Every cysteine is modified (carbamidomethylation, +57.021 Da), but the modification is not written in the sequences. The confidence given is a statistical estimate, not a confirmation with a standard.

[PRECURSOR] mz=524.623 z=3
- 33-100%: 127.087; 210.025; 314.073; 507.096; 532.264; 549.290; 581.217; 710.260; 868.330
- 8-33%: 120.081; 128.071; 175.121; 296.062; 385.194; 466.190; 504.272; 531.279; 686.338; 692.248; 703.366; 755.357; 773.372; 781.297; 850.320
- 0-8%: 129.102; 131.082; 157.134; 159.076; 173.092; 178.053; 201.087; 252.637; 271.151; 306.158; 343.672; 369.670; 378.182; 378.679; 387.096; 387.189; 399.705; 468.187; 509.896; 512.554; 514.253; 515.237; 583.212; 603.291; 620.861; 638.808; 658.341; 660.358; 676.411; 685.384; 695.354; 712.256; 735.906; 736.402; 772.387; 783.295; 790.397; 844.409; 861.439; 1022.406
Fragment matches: y1 +R at 175.121, y5 at 676.411, y10²⁺ at 620.861, y11²⁺ +E at 685.384, y12²⁺ +T at 735.906, y12²⁺ M+1 at 736.402
Best match: TTESQLHVLYKPR (confidence 0.90)
Elemental formula: C70H114N20O21 | Theoretical neutral mass: 1570.8467 Da | Bond coverage: 5 of 12 | Organism: Mus musculus | Precursor neutral mass: 1570.847 Da

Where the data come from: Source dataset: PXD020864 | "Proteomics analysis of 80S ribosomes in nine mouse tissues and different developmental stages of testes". The sample material stems from Mus musculus. Proteolysis was carried out with trypsin. Precursors were fragmented using HCD; instrument: Orbitrap Fusion Lumos.